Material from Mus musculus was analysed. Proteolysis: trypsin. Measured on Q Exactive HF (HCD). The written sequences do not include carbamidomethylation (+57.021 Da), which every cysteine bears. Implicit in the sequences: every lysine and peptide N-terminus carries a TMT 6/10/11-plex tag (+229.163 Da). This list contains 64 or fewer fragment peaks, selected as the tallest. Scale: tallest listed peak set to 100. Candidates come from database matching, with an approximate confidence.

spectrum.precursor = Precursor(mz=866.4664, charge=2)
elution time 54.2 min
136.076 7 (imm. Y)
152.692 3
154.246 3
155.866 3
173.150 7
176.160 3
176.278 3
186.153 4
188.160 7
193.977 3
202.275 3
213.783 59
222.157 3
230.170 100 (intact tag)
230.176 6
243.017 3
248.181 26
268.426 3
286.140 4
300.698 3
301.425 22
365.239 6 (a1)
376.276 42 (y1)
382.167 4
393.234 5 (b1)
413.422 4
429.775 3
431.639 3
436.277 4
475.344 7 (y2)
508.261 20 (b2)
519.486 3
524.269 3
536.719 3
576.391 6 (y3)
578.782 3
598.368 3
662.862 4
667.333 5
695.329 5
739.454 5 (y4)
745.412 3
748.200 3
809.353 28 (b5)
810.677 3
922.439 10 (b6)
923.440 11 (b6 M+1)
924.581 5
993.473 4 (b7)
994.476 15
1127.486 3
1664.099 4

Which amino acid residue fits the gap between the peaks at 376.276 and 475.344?
Taking the difference yields 99.068, in agreement with valine (V), residue mass 99.068.

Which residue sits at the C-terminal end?
That is lysine (K).

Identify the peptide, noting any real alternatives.
YDGEDLAYTVK, probability 99%

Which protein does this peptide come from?
Fibronectin type-III domain-containing protein 3A (Fndc3a, Q8BX90), residues 518 to 528.